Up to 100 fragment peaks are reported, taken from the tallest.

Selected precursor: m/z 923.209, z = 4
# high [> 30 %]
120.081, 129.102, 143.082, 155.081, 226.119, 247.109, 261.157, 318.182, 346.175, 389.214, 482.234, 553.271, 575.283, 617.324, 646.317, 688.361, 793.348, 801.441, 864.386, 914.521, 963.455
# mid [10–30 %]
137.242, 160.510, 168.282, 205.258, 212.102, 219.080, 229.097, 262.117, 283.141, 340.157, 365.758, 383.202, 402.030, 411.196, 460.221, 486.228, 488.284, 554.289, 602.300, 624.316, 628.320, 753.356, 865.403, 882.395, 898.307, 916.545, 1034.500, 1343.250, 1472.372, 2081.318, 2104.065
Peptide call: [Acetyl]-FGVSAAAM[Oxidation]AVAAAPGAGGAAAAEEQTEFNVILAEVGANK
Assignment confidence: 40%
What each peak is: 247.109 b2; 389.214 y4; 346.175 b3; 226.119 internal-APG; 914.521 y9; 801.441 y8; 120.081 immonium F; 646.317 b7; 261.157 y2; 575.283 b6; 688.361 y7; 963.455 b10; 155.081 internal-PG; 864.386 b9; 129.102 y1-H2O; 318.182 a3; 143.082 internal-AA; 793.348 b8; 617.324 y6; 488.284 y5; 283.141 internal-PGAG; 411.196 internal-PGAGGA; 486.228 b5-H2O; 219.080 internal-AM[Oxidation]; 628.320 b7-H2O; 2104.065 y20; 1034.500 b11; 229.097 b2-H2O; 262.117 internal-FN

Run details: Species of origin: Cupriavidus necator H16. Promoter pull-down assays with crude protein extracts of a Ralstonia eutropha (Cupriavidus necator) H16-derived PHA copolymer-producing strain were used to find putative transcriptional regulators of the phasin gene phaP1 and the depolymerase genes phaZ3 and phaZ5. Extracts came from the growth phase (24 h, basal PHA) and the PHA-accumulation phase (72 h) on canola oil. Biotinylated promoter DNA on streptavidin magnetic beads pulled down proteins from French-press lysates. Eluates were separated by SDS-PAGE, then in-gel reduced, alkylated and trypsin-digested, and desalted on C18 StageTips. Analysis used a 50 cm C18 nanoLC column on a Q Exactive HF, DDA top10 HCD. Conditions of this sample: strain: Re2058/pCB113 (derived from H16); material: promoter pull-down eluate from crude protein extract; medium: mineral salts medium with canola oil and urea; treatment: promoter DNA pull-down. For digestion, trypsin was used. Spectrometer: Q Exactive HF. The software merged each recognised isotope cluster into one peak at charge 1.